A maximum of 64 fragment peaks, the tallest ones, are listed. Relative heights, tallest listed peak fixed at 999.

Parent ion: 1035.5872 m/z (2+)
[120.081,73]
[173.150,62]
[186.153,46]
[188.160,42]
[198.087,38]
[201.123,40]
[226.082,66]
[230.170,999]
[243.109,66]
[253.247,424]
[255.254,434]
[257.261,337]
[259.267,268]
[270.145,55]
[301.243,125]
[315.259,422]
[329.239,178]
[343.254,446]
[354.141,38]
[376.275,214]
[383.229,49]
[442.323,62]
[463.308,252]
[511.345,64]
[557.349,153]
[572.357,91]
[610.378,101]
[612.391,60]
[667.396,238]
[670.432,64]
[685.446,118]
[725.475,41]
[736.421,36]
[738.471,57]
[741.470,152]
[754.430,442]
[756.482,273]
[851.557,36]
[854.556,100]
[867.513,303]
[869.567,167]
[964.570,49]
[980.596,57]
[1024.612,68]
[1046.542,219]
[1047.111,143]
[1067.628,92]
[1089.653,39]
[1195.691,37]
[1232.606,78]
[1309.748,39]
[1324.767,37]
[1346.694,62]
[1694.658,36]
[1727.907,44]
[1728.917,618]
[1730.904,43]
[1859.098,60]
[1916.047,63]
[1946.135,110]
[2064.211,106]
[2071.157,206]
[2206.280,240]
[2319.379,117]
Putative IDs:
1. (+229.16)-IPATLIADSAAAALMQAGR	probable
PTMs: a TMT 6/10/11-plex tag on the N-terminus
Calculated mass: 2069.1506 Da
Error: +4.5 ppm
Explained intensity: 25%
Backbone bonds with an ion: 7 of 18
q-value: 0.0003
Organism: Pisum sativum
Neutral mass: 2069.160 Da
Residues the ladder does not order: P2-A3, A7-D8, S9-A12, A13-R19
Ions assigned:
[120.081,73] "?"
[173.150,62] "?"
[186.153,46] "?"
[188.160,42] "?"
[198.087,38] "?"
[201.123,40] "?"
[226.082,66] "?"
[230.170,999] "cleaved tag"
[243.109,66] "?"
[253.247,424] "?"
[255.254,434] "?"
[257.261,337] "?"
[259.267,268] "?"
[270.145,55] "?"
[301.243,125] "?"
[315.259,422] "a1"
[329.239,178] "?"
[343.254,446] "b1"
[354.141,38] "?"
[376.275,214] "?"
[383.229,49] "?"
[442.323,62] "?"
[463.308,252] "?"
[511.345,64] "b3"
[557.349,153] "?"
[572.357,91] "?"
[610.378,101] "?"
[612.391,60] "b4"
[667.396,238] "?"
[670.432,64] "?"
[685.446,118] "?"
[725.475,41] "b5"
[736.421,36] "?"
[738.471,57] "?"
[741.470,152] "?"
[754.430,442] "?"
[756.482,273] "?"
[851.557,36] "?"
[854.556,100] "?"
[867.513,303] "?"
[869.567,167] "?"
[964.570,49] "?"
[980.596,57] "?"
[1024.612,68] "?"
[1046.542,219] "y11"
[1047.111,143] "?"
[1067.628,92] "?"
[1089.653,39] "?"
[1195.691,37] "?"
[1232.606,78] "y13"
[1309.748,39] "?"
[1324.767,37] "b12"
[1346.694,62] "?"
[1694.658,36] "?"
[1727.907,44] "y18"
[1728.917,618] "?"
[1730.904,43] "?"
[1859.098,60] "?"
[1916.047,63] "?"
[1946.135,110] "?"
[2064.211,106] "?"
[2071.157,206] "?"
[2206.280,240] "?"
[2319.379,117] "?"

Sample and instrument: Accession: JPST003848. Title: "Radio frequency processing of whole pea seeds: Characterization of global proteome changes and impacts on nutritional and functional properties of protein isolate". Sample: Lathyrus oleraceus subsp. oleraceus. The sample: material: seed protein isolate. Cleavage enzyme: trypsin. The peptides were measured on Q Exactive.